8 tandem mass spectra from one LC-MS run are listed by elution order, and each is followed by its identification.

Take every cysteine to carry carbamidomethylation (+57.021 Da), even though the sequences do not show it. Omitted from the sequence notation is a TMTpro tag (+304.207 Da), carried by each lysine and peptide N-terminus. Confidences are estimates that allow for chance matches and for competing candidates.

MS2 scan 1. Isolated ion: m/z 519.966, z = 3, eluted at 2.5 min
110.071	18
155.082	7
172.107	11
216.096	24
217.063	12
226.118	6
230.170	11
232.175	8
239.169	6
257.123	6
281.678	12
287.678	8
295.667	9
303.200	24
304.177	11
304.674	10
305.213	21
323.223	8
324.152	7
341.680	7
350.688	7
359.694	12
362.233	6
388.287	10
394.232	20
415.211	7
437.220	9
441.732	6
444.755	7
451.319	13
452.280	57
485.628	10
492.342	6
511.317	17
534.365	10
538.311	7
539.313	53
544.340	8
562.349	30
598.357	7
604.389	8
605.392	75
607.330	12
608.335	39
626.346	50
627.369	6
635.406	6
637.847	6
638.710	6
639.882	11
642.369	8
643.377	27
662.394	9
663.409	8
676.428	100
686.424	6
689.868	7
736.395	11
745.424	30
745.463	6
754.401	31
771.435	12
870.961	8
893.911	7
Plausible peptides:
1. FSSQQAAT(-18.01)K (prob. 90%)
Calculated mass: 1556.8808 Da; Intensity explained: 55%; Bonds covered: 7 of 8; Taxon: Homo sapiens
Peak labels: 451.319: y1 +K, 605.392: y3 +AT(-18.01), 303.200: y3++, 676.428: y4 +A, 452.280: b1 +F, 539.313: b2 +S, 626.346: b3 +S, 754.401: b4 +Q, 394.232: y5-NH3++, 608.335: b3-H2O, 736.395: b4-H2O, 511.317: a2, 598.357: a3, 155.082: internal-AT(-18.01), 216.096: internal-SQ, 226.118: internal-AAT(-18.01), 257.123: internal-QQ, 305.213: whole tag

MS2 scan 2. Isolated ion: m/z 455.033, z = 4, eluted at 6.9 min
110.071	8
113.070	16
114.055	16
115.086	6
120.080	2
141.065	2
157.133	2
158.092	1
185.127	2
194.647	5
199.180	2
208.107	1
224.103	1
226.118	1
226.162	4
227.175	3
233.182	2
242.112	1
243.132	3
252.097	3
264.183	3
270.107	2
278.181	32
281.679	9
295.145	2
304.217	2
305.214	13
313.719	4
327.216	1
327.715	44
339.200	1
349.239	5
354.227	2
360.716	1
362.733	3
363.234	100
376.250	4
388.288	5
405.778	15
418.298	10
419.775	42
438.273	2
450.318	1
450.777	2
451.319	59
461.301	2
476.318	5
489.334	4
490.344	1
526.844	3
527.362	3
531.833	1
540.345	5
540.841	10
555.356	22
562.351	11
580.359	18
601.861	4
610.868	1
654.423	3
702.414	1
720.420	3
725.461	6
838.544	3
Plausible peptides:
1. LHVAILEREK at M+1 (prob. 90%)
Calculated mass: 1815.1227 Da; Intensity explained: 76%; Bonds covered: 9 of 9; Taxon: Homo sapiens
Peak labels: 451.319: y1 +K, 226.162: y1++, 580.359: y2 +E, 418.298: b1 +L, 555.356: b2 +H, 278.181: b2++, 654.423: b3 +V, 327.715: b3++, 725.461: b4 +A, 363.234: b4++, 838.544: b5 +I, 419.775: b5++, 476.318: b6++ +L, 540.841: b7++ +E, 562.351: y2-H2O, 281.679: y2-H2O++, 354.227: b4-H2O++, 531.833: b7-H2O++, 527.362: a2, 157.133: internal-AI-CO, 185.127: internal-AI, 199.180: internal-IL-CO, 227.175: internal-IL, 243.132: internal-LE, 110.071: Imm-H, 305.214: whole tag

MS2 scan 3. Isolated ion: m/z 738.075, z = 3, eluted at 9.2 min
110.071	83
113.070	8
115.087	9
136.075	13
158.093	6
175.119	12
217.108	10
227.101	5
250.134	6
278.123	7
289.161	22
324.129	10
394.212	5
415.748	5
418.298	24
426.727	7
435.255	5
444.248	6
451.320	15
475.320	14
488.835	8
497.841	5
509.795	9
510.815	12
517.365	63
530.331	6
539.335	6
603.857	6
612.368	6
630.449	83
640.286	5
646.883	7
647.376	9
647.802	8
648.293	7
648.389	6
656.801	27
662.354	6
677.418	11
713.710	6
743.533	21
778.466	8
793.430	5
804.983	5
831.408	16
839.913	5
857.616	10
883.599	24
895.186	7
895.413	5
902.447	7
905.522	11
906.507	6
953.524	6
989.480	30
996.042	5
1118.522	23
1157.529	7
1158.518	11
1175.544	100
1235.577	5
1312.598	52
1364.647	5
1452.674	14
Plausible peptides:
1. LVLIRHGESAWNLENR at M+1 (prob. 90%)
Calculated mass: 2210.2245 Da; Intensity explained: 65%; Bonds covered: 12 of 15; Taxon: Homo sapiens
Peak labels: 175.119: y1 +R, 289.161: y2 +N, 831.408: y6, 902.447: y7 +A, 989.480: y8 +S, 1118.522: y9 +E, 1175.544: y10 +G, 1312.598: y11 +H, 656.801: y11++, 418.298: b1 +L, 517.365: b2 +V, 630.449: b3 +L, 743.533: b4 +I, 158.093: y1-NH3, 1157.529: y10-H2O, 1158.518: y10-NH3, 647.802: y11-H2O++, 648.293: y11-NH3++, 646.883: b9-NH3++, 953.524: b14-NH3++, 324.129: internal-HGE, 110.071: Imm-H

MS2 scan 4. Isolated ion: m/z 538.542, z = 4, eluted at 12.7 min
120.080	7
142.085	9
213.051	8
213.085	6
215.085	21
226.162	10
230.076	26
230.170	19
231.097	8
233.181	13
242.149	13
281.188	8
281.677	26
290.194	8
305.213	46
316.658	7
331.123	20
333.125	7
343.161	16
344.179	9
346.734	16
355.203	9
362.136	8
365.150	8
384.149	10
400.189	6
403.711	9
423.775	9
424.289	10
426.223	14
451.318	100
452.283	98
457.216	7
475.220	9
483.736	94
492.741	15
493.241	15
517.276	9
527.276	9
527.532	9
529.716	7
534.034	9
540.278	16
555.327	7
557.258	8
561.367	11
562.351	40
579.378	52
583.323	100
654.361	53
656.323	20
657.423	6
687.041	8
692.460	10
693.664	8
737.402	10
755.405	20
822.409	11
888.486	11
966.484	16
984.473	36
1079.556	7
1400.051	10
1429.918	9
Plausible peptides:
1. FMATNDLMTELQK at M+1 (prob. 99%)
Calculated mass: 2149.1408 Da; Intensity explained: 64%; Bonds covered: 8 of 12; Taxon: Homo sapiens
Peak labels: 451.318: y1 +K, 226.162: y1++, 579.378: y2 +Q, 290.194: y2++, 692.460: y3 +L, 346.734: y3++, 452.283: b1 +F, 583.323: b2 +M, 654.361: b3 +A, 755.405: b4 +T, 984.473: b6 +ND, 561.367: y2-H2O, 562.351: y2-NH3, 281.677: y2-NH3++, 737.402: b4-H2O, 1079.556: b7-H2O, 424.289: a1, 555.327: a2, 534.034: prec-NH3++++, 213.085: internal-TE-H2O, 230.076: internal-ND, 231.097: internal-TE, 242.149: internal-LQ, 331.123: internal-TND, 343.161: internal-NDL, 344.179: internal-TEL, 362.136: internal-MTE, 475.220: internal-LMTE, 120.080: Imm-F, 305.213: whole tag

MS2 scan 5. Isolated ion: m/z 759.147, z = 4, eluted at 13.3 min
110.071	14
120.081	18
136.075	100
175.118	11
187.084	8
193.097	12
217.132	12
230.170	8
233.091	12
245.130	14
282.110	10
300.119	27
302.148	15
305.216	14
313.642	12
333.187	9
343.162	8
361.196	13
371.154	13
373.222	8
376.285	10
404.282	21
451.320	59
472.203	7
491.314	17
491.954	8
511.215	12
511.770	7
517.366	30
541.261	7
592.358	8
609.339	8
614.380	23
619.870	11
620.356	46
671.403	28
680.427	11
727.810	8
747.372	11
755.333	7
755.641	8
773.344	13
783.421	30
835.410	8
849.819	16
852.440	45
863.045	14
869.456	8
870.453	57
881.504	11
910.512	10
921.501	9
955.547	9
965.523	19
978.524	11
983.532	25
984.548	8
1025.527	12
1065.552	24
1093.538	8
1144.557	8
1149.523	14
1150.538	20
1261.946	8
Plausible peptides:
1. VSEYSLPSDATGPFVLSGYSGYK at M+1 (prob. 99%)
Calculated mass: 3031.5676 Da; Intensity explained: 64%; Bonds covered: 12 of 22; Taxon: Homo sapiens
Peak labels: 451.320: y1 +K, 614.380: y2 +Y, 671.403: y3 +G, 921.501: y5 +YS, 978.524: y6 +G, 1065.552: y7 +S, 1025.527: y17++, 404.282: b1 +V, 491.314: b2 +S, 620.356: b3 +E, 783.421: b4 +Y, 870.453: b5 +S, 983.532: b6 +L, 852.440: b5-H2O, 965.523: b6-H2O, 376.285: a1, 592.358: a3, 955.547: a6, 217.132: internal-PF-CO, 245.130: internal-PF, 282.110: internal-PSD-H2O, 300.119: internal-PSD, 302.148: internal-GPF, 371.154: internal-PSDA, 472.203: internal-PSDAT, 120.081: Imm-F, 136.075: Imm-Y, 305.216: whole tag

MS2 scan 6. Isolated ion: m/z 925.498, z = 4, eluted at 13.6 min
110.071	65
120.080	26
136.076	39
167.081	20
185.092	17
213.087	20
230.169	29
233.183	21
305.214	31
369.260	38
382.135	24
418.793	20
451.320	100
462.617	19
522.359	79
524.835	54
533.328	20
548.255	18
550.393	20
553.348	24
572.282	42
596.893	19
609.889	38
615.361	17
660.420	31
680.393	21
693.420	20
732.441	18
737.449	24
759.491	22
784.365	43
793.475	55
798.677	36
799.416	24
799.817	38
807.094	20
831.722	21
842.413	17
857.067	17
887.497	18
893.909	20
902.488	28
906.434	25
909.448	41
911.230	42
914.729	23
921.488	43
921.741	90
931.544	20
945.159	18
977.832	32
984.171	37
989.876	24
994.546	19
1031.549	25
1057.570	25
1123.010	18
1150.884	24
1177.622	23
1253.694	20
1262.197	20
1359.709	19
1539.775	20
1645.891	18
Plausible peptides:
1. VEFLLLEGATGFRPSGCITTIHEDEVAK at M+1 (prob. 90%)
Calculated mass: 3696.9682 Da; Intensity explained: 24%; Bonds covered: 7 of 27; Taxon: Homo sapiens
Peak labels: 451.320: y1 +K, 522.359: y2 +A, 994.546: y6, 533.328: b2 +VE, 680.393: b3 +F, 793.475: b4 +L, 945.159: b23+++, 382.135: internal-HED, 110.071: Imm-H, 120.080: Imm-F, 305.214: whole tag

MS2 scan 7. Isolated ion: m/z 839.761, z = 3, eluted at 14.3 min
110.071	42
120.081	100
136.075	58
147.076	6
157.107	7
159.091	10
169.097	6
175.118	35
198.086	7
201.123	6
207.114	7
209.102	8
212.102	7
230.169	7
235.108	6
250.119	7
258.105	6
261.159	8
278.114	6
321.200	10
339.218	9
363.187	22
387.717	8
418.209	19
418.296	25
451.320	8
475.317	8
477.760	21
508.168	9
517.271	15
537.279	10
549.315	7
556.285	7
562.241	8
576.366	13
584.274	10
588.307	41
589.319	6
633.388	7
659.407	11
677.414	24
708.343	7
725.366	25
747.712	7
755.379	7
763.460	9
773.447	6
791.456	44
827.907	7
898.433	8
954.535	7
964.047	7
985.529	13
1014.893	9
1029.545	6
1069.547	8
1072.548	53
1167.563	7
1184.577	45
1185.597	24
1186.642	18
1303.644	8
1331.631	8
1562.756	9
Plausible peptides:
1. LGTTNYDDFLSFIHAVQDR at M+1 (prob. 99%)
Calculated mass: 2515.2668 Da; Intensity explained: 71%; Bonds covered: 15 of 18; Taxon: Homo sapiens
Peak labels: 175.118: y1 +R, 517.271: y4 +VQD, 588.307: y5 +A, 725.366: y6 +H, 363.187: y6++, 985.529: y8 +FI, 1072.548: y9 +S, 1562.756: y13, 418.296: b1 +L, 475.317: b2 +G, 576.366: b3 +T, 677.414: b4 +T, 791.456: b5 +N, 1069.547: b7 +YD, 1184.577: b8 +D, 1331.631: b9 +F, 157.107: y1-H2O, 708.343: y6-NH3, 659.407: b4-H2O, 773.447: b5-H2O, 763.460: a5, 1303.644: a9, 201.123: internal-LS, 207.114: internal-SF-CO, 209.102: internal-HA, 235.108: internal-SF, 250.119: internal-NY-CO, 261.159: internal-FL, 278.114: internal-NY, 508.168: internal-NYDD, 110.071: Imm-H, 120.081: Imm-F, 136.075: Imm-Y

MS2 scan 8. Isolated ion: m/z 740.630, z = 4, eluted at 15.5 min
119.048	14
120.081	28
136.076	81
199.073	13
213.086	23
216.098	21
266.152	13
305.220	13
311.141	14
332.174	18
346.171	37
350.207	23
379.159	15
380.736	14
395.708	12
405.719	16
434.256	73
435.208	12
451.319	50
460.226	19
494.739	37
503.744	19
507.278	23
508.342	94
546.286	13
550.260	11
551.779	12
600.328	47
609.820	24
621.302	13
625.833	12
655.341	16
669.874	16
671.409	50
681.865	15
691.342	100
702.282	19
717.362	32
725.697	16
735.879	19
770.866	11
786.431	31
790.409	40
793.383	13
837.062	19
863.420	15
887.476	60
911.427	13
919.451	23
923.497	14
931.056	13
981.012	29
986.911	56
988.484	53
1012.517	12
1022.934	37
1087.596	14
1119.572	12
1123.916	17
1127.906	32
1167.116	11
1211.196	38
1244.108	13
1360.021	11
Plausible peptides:
1. EPCVESLVSQYFQTVTDYGK at M+1 (prob. 99%)
Calculated mass: 2957.4978 Da; Intensity explained: 47%; Bonds covered: 12 of 19; Taxon: Homo sapiens
Peak labels: 451.319: y1 +K, 508.342: y2 +G, 671.409: y3 +Y, 786.431: y4 +D, 887.476: y5 +T, 1087.596: y7 +TV, 681.865: y9++ +FQ, 434.256: b1 +E, 691.342: b3 +PC, 790.409: b4 +V, 919.451: b5 +E, 1119.572: b7 +SL, 988.484: b6-H2O, 735.879: prec-H2O++++, 216.098: internal-SQ, 311.141: internal-YF, 379.159: internal-SQY, 120.081: Imm-F, 136.076: Imm-Y

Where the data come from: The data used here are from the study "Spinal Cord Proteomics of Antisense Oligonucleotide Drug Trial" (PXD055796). The origin of the sample is Homo sapiens. The sample: run type: fraction series; material: spinal cord tissue; extract: high-pH reversed-phase peptide fraction; fraction: 05. Cleaved with trypsin. MS/MS on Orbitrap Astral, fragmentation by HCD.